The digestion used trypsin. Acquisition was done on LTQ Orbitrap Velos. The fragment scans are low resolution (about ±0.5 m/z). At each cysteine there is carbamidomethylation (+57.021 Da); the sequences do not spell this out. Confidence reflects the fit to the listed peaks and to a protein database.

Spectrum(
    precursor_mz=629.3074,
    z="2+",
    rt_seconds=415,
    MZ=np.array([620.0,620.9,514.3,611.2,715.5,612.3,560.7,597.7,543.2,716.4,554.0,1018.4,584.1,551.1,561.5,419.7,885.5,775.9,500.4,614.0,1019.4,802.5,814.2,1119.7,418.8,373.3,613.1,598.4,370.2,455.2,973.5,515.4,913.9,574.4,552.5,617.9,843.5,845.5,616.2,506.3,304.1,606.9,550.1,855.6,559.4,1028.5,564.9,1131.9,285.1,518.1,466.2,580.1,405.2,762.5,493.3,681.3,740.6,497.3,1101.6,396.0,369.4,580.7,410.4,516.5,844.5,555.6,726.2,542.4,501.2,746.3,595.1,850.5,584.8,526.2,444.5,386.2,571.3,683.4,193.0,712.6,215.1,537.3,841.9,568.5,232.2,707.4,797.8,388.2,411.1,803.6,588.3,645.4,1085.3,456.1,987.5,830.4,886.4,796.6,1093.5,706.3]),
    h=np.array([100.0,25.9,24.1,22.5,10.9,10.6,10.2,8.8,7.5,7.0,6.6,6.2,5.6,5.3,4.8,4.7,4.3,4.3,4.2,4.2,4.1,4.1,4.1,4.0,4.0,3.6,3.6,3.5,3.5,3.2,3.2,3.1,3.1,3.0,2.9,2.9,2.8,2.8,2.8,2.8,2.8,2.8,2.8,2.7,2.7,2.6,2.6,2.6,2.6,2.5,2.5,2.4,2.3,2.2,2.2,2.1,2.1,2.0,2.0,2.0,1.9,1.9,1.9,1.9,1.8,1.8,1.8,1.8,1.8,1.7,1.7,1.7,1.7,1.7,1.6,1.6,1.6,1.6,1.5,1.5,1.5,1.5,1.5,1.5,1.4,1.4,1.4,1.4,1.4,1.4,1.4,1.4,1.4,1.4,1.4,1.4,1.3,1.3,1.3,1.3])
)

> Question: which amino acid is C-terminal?
Arginine [R].

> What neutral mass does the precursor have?
The value is 1256.600 Da, the product of (m/z − 1.00728) and 2.

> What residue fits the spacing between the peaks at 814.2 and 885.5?
Observed difference: 71.3. Matching residue: alanine (A). Residue mass: 71.0.

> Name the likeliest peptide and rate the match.
VGQEEPSSAPTR
How sure: very high, 99%

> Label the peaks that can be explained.
373.3 is y3; 715.5 is y7; 973.5 is y9; 1101.6 is y10; 285.1 is b3; 543.2 is b5; 814.2 is b8; 885.5 is b9; 514.3 is y5-17; 620.0 is precursor-18^2; 886.4 is b9 isotope

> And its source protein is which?
Calcium-binding protein 4 (Cabp4, A6HYU1), residues 74 to 85.

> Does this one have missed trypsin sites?
No missed sites.